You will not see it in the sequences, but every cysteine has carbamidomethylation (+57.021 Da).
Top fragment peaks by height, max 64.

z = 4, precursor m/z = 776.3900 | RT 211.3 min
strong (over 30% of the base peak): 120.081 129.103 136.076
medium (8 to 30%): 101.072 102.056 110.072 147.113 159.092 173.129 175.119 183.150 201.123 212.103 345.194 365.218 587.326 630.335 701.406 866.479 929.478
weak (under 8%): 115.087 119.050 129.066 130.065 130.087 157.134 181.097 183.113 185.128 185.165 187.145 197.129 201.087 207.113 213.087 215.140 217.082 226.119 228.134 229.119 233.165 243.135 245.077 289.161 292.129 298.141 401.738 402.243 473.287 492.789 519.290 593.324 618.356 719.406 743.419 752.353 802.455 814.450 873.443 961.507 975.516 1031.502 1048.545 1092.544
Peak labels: 175.119 (y1); 289.161 (y2); 402.243 (y3); 473.287 (y4); 587.326 (y5); 814.450 (y7); 961.507 (y8); 1048.545 (y9); 201.123 (b2); 719.406 (b8); 183.113 (b2-H2O); 701.406 (b8-H2O); 173.129 (a2); 365.218 (int(VPPA)); 519.290 (int(PPAVPG)); 102.056 (immonium E); 120.081 (immonium F)
Likeliest peptide: TVPPAVPGVTFLSGGQ(deam)SEEEASFNLNAINR
ID confidence: likely, 70%
Next best: TVPPAVPGVTFLSGGQSEEEASFNLNAINR via the M+1 peak, long shot, 15%
Organism: Homo sapiens | Measured neutral mass: 3101.531 Da

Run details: The sample is from Homo sapiens. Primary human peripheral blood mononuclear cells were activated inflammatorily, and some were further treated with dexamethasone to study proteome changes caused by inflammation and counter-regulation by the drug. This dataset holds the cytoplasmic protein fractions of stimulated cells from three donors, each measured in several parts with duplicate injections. Sample conditions: material: peripheral blood mononuclear cells; treatment: inflammatory stimulation; extract: cytoplasmic protein fraction; method: Q Exactive, shotgun LC-MS/MS. The protease here was trypsin. Fragmentation: HCD.